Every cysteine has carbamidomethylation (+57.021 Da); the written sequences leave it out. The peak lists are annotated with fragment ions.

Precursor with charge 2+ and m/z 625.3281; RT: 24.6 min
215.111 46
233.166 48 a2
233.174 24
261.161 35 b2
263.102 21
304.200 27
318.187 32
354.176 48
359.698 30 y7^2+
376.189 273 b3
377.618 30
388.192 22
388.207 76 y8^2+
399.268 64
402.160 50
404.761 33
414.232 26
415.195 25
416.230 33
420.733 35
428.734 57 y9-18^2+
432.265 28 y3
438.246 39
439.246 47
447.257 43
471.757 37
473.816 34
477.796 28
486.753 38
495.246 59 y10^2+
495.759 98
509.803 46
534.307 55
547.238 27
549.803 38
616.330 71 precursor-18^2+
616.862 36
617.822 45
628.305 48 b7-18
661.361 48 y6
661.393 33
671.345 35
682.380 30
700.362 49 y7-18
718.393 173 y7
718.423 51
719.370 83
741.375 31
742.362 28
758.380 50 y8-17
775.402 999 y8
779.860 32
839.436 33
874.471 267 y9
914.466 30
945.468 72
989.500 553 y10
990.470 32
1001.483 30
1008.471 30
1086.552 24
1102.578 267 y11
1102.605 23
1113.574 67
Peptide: FLDVGGGATKER - 0.99
Modifications: none; Theoretical neutral mass: 1248.6463 Da; Bond coverage: 7 of 11; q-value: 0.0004; Source protein: Succinate--CoA ligase [ADP-forming] subunit beta (sucC, P0A838); Position in protein: 286-297; Measured neutral mass: 1248.642 Da; Stretches of unproven order: G7-T9, K10-R12

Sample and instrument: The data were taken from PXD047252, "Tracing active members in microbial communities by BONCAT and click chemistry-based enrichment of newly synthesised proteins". Species listed for the study: Saccharomyces cerevisiae and Escherichia coli str. K-12 substr. W3110. The study develops a workflow to enrich newly synthesised proteins labelled by BONCAT (azidohomoalanine) using click chemistry and streptavidin affinity capture for metaproteomics. It was tested on a mixture of AHA-labelled E. coli shifted from glucose to lactose and unlabelled yeast. It was then applied to a laboratory biogas reactor community shifted from glucose to ethanol. The sample: extract: newly synthesised protein eluate (amino acid-blocked streptavidin beads). Protease used: trypsin. Mass spectrometer used: Bruker Daltonics timsTOF series.